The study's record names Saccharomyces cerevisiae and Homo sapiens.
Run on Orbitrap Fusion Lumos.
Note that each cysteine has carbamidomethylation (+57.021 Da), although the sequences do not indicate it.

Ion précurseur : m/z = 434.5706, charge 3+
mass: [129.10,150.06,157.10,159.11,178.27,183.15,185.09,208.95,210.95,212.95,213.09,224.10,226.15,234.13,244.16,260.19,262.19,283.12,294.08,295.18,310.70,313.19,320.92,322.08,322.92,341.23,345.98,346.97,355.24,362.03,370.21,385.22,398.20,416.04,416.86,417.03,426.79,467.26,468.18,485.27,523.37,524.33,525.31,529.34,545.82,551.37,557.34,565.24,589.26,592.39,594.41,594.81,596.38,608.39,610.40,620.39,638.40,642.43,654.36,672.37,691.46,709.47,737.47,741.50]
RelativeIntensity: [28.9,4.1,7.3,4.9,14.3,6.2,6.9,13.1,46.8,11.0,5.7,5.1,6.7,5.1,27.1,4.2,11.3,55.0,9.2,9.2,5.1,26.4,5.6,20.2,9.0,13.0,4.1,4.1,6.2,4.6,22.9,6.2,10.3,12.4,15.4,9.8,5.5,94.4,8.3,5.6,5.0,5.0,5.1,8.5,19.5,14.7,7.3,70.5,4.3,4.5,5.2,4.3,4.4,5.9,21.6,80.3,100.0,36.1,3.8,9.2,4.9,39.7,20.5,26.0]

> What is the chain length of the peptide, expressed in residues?
Number of residues: 12.

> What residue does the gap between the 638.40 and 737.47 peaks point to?
Between the peaks lies a gap of 99.07, matching valine (V), for which the residue mass is 99.07.

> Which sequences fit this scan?
IARPLSVPGS[Phospho]PK
Match confidence: secure

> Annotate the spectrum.
129.10 y_1-H2O | 157.10 y_3-H3PO4++ | 226.15 y_2-H2O | 234.13 y_5-H3PO4++ | 244.16 y_2 | 283.12 y_5++ | 310.70 b_6-H2O++ | 313.19 y_3-H3PO4 | 322.08 PGS[Phospho] internal | 341.23 b_3 | 370.21 y_4-H3PO4 | 467.26 y_5-H3PO4 | 468.18 y_4 | 523.37 a_5 | 545.82 y_11-H3PO4++ | 551.37 b_5 | 565.24 y_5 | 594.81 y_11++ | 610.40 a_6 | 620.39 b_6-H2O | 638.40 b_6 | 709.47 a_7 | 737.47 b_7